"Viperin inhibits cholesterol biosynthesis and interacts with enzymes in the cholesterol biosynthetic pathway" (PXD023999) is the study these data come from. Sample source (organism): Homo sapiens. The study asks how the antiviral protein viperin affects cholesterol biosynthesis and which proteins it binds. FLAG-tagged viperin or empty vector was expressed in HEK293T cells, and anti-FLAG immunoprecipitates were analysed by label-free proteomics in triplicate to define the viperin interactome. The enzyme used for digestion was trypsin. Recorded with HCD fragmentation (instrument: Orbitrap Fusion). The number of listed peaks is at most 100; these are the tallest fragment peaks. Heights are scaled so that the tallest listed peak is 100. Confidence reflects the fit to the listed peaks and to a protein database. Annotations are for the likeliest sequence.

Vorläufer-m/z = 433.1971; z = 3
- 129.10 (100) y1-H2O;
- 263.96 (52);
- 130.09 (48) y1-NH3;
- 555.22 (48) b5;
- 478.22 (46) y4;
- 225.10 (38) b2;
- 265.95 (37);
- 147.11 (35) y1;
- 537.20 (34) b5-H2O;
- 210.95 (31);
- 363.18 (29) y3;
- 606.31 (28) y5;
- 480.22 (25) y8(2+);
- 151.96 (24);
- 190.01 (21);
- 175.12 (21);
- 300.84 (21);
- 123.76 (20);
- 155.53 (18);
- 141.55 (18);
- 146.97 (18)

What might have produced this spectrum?
HSNSEHKDSEK
Confidence in the match: 0.99
Close rivals: none close

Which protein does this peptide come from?
DNA topoisomerase 1 (TOP1, P11387), residues 49 to 59.